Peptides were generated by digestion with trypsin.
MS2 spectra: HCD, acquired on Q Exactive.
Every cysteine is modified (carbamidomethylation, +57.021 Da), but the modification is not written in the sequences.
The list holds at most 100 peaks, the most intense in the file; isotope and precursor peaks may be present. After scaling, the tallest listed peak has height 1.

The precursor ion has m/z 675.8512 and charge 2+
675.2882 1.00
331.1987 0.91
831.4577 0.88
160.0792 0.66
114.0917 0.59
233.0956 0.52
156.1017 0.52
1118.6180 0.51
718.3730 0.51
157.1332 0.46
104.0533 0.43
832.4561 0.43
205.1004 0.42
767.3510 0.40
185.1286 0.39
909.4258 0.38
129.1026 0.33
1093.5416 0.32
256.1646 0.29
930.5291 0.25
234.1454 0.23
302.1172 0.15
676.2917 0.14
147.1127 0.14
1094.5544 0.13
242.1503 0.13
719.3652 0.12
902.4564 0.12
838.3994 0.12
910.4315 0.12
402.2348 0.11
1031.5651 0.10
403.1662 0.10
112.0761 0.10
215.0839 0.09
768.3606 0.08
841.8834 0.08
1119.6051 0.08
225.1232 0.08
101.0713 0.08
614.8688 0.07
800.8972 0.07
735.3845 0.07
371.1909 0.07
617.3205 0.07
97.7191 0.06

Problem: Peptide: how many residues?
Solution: The peptide is 13 residues long.

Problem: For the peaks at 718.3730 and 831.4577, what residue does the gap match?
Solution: Subtraction gives 113.0847, which matches the residue mass of leucine or isoleucine (L/I) (113.0841).

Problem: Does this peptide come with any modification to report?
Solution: None to report.

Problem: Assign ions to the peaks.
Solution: y3 at 331.1987; y8 at 831.4577; b2 at 233.0956; y11 at 1118.6180; y7 at 718.3730; imm M at 104.0533; y8 M+1 at 832.4561; a2 at 205.1004; y1-H2O at 129.1026; y9 at 930.5291; y2 at 234.1454; b3-H2O at 302.1172; y1 at 147.1127; y4 at 402.2348; y10 at 1031.5651; b4-H2O at 403.1662; b2-H2O at 215.0839; y6 at 617.3205

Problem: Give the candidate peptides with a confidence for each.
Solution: MTSTVLTNTAPSK
ID confidence: 0.99

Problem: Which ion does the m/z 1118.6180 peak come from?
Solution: The ion at m/z 1118.6180 is y11, corresponding to the last 11 residues (STVLTNTAPSK), charge 1+.

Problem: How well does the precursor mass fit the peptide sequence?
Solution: Computed m/z 675.8503, giving +1.3 ppm error.

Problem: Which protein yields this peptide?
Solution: Mitochondrial antiviral-signaling protein (Mavs, Q8VCF0), residues 313 to 325.